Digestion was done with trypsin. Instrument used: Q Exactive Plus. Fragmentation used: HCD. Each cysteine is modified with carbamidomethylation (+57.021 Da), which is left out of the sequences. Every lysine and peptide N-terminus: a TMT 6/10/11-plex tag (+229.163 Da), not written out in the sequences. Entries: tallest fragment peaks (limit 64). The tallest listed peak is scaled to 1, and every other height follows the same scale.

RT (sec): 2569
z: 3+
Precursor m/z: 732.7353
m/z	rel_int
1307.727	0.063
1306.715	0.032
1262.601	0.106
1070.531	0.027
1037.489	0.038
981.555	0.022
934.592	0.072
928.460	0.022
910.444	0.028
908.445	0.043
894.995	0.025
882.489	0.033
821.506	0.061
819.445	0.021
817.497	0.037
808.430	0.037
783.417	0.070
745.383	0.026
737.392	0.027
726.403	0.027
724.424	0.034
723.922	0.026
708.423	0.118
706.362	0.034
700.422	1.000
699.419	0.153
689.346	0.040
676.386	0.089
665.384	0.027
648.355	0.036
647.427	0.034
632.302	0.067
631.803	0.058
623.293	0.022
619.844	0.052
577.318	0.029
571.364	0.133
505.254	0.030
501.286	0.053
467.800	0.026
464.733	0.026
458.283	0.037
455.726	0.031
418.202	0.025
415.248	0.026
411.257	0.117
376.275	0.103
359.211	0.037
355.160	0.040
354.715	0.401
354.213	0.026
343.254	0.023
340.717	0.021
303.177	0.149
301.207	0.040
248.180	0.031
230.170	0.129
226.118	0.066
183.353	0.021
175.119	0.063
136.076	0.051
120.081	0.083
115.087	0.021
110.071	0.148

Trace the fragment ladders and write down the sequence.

The precursor is at m/z 732.7353, its charge is 3+, and its neutral mass is 2195.184 Da.

The y ladder begins at 19.018 (water plus a proton) and is read from the C-terminus:
y1 175.119: +156.101 = R
y2 303.177: +128.058 = Q
y3 418.202: +115.025 = D
y5 632.302: +214.100 = a gap (could be D + V, in either order)
y6 745.383: +113.081 = L/I
y7 908.445: +163.062 = Y
y8 1037.489: +129.044 = E
y10 1262.601: +225.112 = a gap (could be P + Q, in either order)
From the last y ion up to MH+: 933.59 = unidentified residues

b series, N-terminal residue first, counted from a proton (1.007):
b1 359.211: +358.204 = E with the terminal +229.16
b2 458.283: +99.072 = V
b3 571.364: +113.081 = L/I
b4 708.423: +137.059 = H
b5 821.506: +113.083 = L/I
b6 934.592: +113.086 = L/I

The steps fix EVLHLL<225.112>EYL<214.100>DQR, where a mass stands for residues that they leave open. Read L as L or I.

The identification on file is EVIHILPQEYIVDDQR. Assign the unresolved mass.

PQ weighs 225.111, for the gap of 225.112.
VD weighs 214.095, for the gap of 214.100.
The whole peptide comes to 2195.179 Da, against 2195.184 measured.

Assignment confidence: confident, 99%
Assigned peaks: y1 = 175.119, y2 = 303.177, y3 = 418.202, y5 = 632.302, y6 = 745.383, y7 = 908.445, y8 = 1037.489, y10 = 1262.601, y10++ = 631.803, b1 = 359.211, b2 = 458.283, b3 = 571.364, b4 = 708.423, b4++ = 354.715, b5 = 821.506, b5++ = 411.257, b6 = 934.592, b6++ = 467.800, b10++ = 726.403, y10-NH3++ = 623.293, internal PQE = 355.160, immonium H = 110.071, immonium Y = 136.076, whole tag = 230.170
Apparently also in the isolation window: AFEEITGIK/2 at m/z 733.44, with y1 = 376.275, b3 = 577.318, y4 = 647.427, b4 = 706.362, b5 = 819.445